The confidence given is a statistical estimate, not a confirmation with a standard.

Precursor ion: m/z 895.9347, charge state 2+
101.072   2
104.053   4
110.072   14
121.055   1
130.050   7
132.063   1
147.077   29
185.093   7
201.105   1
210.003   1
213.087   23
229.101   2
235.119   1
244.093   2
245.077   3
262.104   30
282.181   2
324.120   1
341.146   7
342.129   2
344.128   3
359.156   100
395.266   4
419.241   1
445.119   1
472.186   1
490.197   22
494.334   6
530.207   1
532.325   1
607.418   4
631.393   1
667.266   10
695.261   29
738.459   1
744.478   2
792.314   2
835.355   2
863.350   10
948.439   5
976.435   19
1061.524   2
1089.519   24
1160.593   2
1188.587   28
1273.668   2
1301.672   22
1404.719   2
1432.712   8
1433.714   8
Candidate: C(pyrocam)WDLHPAILVIMPDQ
Assignment confidence: medium, 70%
Assignments: 147.077 is y1 | 262.104 is y2 | 359.156 is y3 | 490.197 is y4 | 445.119 is b3 | 695.261 is b5 | 792.314 is b6 | 863.350 is b7 | 976.435 is b8 | 1089.519 is b9 | 1188.587 is b10 | 1301.672 is b11 | 1432.712 is b12 | 130.050 is y1-NH3 | 244.093 is y2-H2O | 245.077 is y2-NH3 | 341.146 is y3-H2O | 342.129 is y3-NH3 | 472.186 is y4-H2O | 667.266 is a5 | 835.355 is a7 | 948.439 is a8 | 1061.524 is a9 | 1160.593 is a10 | 1273.668 is a11 | 1404.719 is a12 | 185.093 is internal PD-CO | 201.105 is internal MP-CO | 213.087 is internal PD | 229.101 is internal MP | 235.119 is internal HP | 282.181 is internal PAI | 344.128 is internal MPD | 395.266 is internal PAIL | 419.241 is internal LHPA | 494.334 is internal PAILV | 607.418 is internal PAILVI | 101.072 is Imm-Q | 104.053 is Imm-M | 110.072 is Imm-H | 1433.714 is b12 M+1

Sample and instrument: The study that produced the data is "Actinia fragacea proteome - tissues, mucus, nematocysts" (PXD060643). The sample is from Actinia fragacea. Experimental condition: extract: SDT buffer protein extract, trypsin digest. Proteins were digested with trypsin. Mass spectrometer Q Exactive HF, fragmentation HCD.